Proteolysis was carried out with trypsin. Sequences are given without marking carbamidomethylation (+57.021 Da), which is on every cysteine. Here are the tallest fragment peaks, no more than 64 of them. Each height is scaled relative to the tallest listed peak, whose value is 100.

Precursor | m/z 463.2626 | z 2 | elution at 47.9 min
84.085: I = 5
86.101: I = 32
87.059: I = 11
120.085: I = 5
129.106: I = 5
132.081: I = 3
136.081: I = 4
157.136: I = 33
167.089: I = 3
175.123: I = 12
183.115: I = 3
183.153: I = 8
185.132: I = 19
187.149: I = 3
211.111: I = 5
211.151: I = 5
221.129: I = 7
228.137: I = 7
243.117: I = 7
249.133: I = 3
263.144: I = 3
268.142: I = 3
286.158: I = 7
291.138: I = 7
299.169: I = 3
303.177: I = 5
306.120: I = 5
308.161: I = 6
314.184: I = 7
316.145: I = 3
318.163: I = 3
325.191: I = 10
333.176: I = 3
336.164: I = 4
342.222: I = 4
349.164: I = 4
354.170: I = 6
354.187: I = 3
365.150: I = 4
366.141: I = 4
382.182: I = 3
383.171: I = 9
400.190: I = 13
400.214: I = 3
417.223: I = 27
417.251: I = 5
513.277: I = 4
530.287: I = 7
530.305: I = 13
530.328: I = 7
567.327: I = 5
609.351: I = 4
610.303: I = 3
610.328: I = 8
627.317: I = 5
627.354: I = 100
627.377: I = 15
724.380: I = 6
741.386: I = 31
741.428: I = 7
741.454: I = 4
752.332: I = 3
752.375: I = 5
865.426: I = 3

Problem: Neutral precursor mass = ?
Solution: Neutral mass: 924.511 Da; formula: (m/z − 1.00728) × 2.

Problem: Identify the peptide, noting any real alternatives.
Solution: ALNPLNQR
Match confidence: high, 99%
Competing matches: none

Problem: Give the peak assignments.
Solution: a(2) (157.136), b(2) (185.132), b(3) (299.169), y(2) (303.177), y(5)++ (314.184), y(3)-NH3 (400.190), y(3) (417.223), y(4)-NH3 (513.277), y(4) (530.305), y(5)-NH3 (610.328), y(5) (627.354), y(6)-NH3 (724.380), y(6) (741.386)

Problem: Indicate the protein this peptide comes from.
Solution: Isoleucine--tRNA ligase (C2R72_02880, A0A2T6VPI9, Helicobacter pylori), residues 109 to 116 (not unique: other genes encoding it, 1).

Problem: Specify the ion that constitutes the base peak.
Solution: What appears at m/z 627.354 is y(5), namely the last 5 residues (PLNQR), charge 1+.